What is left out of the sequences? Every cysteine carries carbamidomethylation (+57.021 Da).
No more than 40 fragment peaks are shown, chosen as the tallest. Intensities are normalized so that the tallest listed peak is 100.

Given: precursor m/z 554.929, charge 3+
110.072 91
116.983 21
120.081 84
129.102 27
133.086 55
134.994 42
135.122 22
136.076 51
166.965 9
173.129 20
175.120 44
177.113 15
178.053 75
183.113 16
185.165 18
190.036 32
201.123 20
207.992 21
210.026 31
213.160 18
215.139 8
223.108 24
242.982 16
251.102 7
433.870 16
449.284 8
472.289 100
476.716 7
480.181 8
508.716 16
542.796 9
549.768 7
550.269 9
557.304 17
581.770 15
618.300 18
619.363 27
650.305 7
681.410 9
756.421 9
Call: YSLHGSM[+15.9949]DHFPSLR (prob. 99%)
Mods: oxidation on M7 | Matched intensity: 54% | Cleavages seen: 7 of 13 | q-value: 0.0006 | Source protein: Tyrosine-protein kinase JAK1 (Jak1, P52332) | Organism: Mus musculus | Measured neutral mass: 1661.765 Da | Stretches of unproven order: Y1-S2, G5-D8, P11-L13
Matched peaks:
  110.072 imm. H
  120.081 imm. F
  136.076 imm. Y
  173.129 internal SL-CO
  175.120 y1+
  183.113 internal SL-H2O
  201.123 internal SL
  223.108 a2+
  251.102 b2+
  433.870 y11+++
  472.289 y4+
  549.768 y10-CH4SO++
  550.269 y10-CH4SO++ 13C
  581.770 y10++
  618.300 y11-CH4SO++
  619.363 y5+
  650.305 y11++
  756.421 y6+

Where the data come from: Sample source (organism): Mus musculus. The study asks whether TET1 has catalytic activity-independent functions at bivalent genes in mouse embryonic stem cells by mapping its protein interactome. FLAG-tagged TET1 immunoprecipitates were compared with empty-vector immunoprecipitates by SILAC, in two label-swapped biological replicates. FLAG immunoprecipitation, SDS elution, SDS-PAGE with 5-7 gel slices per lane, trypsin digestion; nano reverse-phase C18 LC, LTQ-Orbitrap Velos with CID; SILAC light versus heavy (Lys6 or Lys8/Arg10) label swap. The sample: material: embryonic stem cells; silac mix: Tet1 FLAG IP (light) vs empty vector IP (heavy). The digesting enzyme was trypsin. The measurements used LTQ Orbitrap Velos as the mass spectrometer and HCD for fragmentation.